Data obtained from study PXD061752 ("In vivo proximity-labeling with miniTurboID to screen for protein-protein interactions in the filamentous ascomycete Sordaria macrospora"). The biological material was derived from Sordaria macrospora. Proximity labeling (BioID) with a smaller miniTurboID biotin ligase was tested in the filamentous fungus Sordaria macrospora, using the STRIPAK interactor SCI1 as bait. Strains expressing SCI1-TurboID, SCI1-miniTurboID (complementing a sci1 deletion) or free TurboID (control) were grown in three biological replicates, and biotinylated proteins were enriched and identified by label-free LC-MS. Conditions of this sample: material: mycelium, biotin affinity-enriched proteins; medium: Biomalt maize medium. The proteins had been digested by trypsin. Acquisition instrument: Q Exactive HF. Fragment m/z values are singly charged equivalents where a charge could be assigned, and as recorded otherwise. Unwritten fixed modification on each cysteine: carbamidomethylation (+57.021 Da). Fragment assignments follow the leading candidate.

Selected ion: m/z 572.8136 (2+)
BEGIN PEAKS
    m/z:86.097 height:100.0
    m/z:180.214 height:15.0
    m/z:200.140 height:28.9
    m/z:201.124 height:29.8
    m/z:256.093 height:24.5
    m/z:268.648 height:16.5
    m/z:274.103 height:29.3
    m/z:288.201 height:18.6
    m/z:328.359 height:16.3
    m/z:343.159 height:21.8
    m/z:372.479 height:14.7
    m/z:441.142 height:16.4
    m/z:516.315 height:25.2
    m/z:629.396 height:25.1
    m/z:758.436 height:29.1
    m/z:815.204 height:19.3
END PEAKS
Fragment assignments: 86.097 = immonium L/I | 256.093 = b3-H2O | 274.103 = b3 | 288.201 = y2 | 516.315 = y4 | 629.396 = y5 | 758.436 = y6
Putative peptide: ASDIELVEIR [confident, 99%]
Mods: none
Calculated monoisotopic mass: 1143.6136 Da
Matched intensity: 59%
Source protein: Peptidase S8/S53 domain-containing protein (SMACR_00009, A0A8S8ZDY1)
Residues: 570-579
Organism: Sordaria macrospora
Observed mass: 1143.613 Da
Order taken from the database: A1-D3, V7-E8, I9-R10